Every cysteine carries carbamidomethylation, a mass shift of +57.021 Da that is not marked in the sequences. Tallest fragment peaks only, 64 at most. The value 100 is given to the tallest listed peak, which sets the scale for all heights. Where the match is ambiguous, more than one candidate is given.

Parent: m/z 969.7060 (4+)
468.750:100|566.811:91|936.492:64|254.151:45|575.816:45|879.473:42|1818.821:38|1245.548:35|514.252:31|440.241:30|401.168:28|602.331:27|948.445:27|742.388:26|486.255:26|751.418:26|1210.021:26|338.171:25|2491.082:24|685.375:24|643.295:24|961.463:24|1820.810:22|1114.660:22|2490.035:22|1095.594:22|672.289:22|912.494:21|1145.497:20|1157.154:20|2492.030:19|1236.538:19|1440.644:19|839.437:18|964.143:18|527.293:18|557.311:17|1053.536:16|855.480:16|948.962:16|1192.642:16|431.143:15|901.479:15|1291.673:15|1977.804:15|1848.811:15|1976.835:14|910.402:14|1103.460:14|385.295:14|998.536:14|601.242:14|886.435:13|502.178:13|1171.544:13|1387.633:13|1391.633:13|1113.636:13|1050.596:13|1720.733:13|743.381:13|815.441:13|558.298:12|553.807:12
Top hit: GLDDIEMDDVDMDRVVGLDGEEAPPPPPPPAQGITAF (prob. 90%)
Modified residues: none
Theoretical neutral mass: 3874.7917 Da
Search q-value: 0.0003
Source protein: Pentapeptide repeat protein (MXAN_5913, Q1CZX3)
Species: Myxococcus xanthus
Order not fixed by the main ion series: G1-D4, M7-V10, D11-E21, P29-I34, T35-F37
Annotated peaks:
338.17	y3
401.17	b4
431.14	internal-DGEE
486.26	a5
514.25	b5
557.31	internal-PPPPPA
643.30	b6
901.48	y9
998.54	y10
1095.59	y11
1103.46	b10
1145.50	b21²⁺
1192.64	y12
1210.02	b22²⁺
1236.54	b23-H2O²⁺
1245.55	b23²⁺

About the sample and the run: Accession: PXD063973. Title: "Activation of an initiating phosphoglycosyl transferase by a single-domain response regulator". Organism(s): Myxococcus xanthus DK 1622. The digesting enzyme was trypsin. Tandem mass spectra were obtained on Orbitrap Exploris 480 by means of HCD fragmentation.